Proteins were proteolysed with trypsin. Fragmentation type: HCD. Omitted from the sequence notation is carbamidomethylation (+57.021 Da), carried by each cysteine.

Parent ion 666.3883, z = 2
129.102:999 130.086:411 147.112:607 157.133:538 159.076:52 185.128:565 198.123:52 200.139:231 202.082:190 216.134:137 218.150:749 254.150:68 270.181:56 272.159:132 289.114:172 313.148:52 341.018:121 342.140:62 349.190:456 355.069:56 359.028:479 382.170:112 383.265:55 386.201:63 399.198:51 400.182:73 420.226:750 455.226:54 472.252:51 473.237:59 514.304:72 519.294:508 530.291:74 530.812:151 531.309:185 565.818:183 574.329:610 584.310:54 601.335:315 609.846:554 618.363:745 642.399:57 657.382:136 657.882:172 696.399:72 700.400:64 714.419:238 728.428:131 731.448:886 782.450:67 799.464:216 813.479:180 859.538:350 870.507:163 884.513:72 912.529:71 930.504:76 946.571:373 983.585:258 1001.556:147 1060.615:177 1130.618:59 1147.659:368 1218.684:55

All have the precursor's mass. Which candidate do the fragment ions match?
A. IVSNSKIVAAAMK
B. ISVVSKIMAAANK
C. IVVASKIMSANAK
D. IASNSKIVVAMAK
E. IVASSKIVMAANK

Candidate D, IASNSKIVVAMAK. Count the b and y ions that match: 6 for A, 3 for B, 5 for C, 22 for D and 3 for E.

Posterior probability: 99%
Annotated peaks:
129.102  y1-H2O
130.086  y1-NH3
147.112  y1
157.133  a2
159.076  int(AS)
185.128  b2
198.123  int(SK-H2O)
200.139  y2-H2O
202.082  int(SN)
216.134  int(SK)
218.150  y2
254.150  b3-H2O
270.181  int(VVA)
272.159  b3
289.114  int(SNS)
349.190  y3
383.265  int(IVVA)
386.201  b4
420.226  y4
455.226  b5-H2O
473.237  b5
519.294  y5
530.812  y10++
531.309  y10++ isotope
565.818  y11-NH3++
574.329  y11++
601.335  b6
609.846  y12++
618.363  y6
657.382  precursor-H2O++
657.882  precursor-H2O++ isotope
696.399  b7-H2O
714.419  b7
731.448  y7
813.479  b8
859.538  y8
946.571  y9
983.585  b10
1060.615  y10
1130.618  y11-NH3
1218.684  y12